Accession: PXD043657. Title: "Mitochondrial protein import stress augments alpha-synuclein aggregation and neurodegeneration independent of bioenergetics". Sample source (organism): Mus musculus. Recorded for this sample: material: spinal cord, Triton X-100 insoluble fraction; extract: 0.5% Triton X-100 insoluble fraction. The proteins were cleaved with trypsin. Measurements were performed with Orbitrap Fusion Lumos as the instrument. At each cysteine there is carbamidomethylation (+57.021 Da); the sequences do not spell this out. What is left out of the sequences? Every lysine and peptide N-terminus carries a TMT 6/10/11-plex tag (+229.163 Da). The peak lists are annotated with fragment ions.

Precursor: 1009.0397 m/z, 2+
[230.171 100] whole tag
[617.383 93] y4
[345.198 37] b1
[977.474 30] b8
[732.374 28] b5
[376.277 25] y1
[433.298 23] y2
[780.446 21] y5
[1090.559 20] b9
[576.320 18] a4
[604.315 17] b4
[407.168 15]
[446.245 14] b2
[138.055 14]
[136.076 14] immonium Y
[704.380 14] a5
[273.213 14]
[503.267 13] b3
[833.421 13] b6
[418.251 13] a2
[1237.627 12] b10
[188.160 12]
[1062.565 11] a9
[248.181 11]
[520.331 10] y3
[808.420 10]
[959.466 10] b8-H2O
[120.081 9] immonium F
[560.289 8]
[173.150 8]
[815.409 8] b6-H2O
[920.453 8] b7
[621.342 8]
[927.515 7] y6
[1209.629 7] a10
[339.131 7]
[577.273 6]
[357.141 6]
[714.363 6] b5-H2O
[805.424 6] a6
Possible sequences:
#1 DTGTQTSGLFYPSGK, probability 0.99
PTMs: only the fixed ones | Error: +3.9 ppm | Share of listed intensity explained: 83% | Backbone bonds with an ion: 14 of 14 | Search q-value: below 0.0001 | Order not fixed by the main ion series: none